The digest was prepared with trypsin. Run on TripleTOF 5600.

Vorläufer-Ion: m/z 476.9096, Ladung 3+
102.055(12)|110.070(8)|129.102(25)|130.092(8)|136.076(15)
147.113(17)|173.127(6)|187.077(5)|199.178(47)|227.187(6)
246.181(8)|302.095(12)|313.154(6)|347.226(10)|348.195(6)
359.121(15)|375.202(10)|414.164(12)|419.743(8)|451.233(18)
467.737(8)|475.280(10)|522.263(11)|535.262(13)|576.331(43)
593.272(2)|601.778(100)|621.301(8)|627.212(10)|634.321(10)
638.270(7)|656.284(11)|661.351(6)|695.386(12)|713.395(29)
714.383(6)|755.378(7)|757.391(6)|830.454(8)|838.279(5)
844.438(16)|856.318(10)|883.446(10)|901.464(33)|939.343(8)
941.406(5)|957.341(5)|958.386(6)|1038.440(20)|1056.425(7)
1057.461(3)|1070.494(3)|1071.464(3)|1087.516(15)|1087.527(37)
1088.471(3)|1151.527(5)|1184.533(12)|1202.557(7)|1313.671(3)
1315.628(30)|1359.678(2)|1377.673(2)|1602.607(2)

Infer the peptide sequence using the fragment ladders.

The precursor's neutral mass is 1427.707 Da, given m/z 476.9096 and charge 3+.

We read the y series from the C-terminus, starting from water plus a proton (19.018):
y1 147.113: +128.095 = K
y2 246.181: +99.068 = V
y3 347.226: +101.045 = T
y4 475.280: +128.054 = Q
y5 576.331: +101.051 = T
y6 713.395: +137.064 = H
y7 844.438: +131.043 = M
y8 901.464: +57.026 = G
y10 1087.516: +186.052 = a gap that may be A + D, or E + G (this step gives no order)
y11 1202.557: +115.041 = D
y12 1315.628: +113.071 = L/I
Going from the last y ion to the whole peptide (MH+): 113.09 = L/I

These singly charged ions give only part of the sequence: LLD[186.052]GMHTQTVK. Each L may be isoleucine.

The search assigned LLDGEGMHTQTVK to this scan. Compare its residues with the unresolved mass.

The gap of 186.052 is GE, calculated 186.064.
Its calculated mass is 1427.708 Da, and the precursor gives 1427.707.

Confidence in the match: very strong
Fragment assignments:
- y11++, 601.778
- a2, 199.178
- y5, 576.331
- y8, 901.464
- y12, 1315.628
- y6, 713.395
- y1-H2O, 129.102
- y8++, 451.233
- y1, 147.113
- y7, 844.438
- internal DGEG, 359.121
- y10, 1087.516
- y10-H2O++, 535.262
- y11-H2O, 1184.533
- y6-H2O, 695.386
- immonium E, 102.055
- y4, 475.280
- y3, 347.226
- y8-H2O, 883.446
- immonium H, 110.070
- y2, 246.181
- y11, 1202.557
- y6-H2O++, 348.195
- y10-NH3, 1070.494
- y11-NH3++, 593.272